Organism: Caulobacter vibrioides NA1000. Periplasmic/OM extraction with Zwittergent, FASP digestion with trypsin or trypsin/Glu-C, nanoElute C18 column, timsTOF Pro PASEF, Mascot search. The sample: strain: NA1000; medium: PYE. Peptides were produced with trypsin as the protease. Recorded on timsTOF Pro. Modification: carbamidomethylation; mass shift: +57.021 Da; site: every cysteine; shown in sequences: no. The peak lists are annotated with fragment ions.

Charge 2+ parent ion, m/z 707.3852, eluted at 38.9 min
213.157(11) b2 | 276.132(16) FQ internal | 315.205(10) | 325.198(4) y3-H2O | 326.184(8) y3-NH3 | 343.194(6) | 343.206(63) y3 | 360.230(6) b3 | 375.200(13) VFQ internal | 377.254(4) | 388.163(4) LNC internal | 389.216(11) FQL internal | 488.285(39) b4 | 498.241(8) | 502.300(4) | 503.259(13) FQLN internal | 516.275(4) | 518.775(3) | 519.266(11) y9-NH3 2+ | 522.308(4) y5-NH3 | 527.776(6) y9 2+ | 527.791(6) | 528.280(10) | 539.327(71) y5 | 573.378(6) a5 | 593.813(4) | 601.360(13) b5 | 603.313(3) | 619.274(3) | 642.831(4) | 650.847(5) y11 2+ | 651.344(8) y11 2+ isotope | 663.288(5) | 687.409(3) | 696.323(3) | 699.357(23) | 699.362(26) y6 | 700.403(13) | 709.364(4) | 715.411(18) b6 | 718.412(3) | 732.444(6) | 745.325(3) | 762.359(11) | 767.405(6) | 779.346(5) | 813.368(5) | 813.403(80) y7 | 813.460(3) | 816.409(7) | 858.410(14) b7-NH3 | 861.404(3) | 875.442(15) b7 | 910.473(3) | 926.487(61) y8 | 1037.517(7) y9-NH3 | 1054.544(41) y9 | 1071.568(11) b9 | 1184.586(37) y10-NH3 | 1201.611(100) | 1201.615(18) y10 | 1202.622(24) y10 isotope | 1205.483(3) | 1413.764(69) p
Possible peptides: {"IVFQLNCPVPAR": "secure"}
Mods: only the fixed ones
Precursor mass error: -2.8 ppm
Cleavages seen: 8 of 11
Protein: Uncharacterized protein (CCNA_01026, A0A0H3C6A8)
Specificity: one end was not made by the enzyme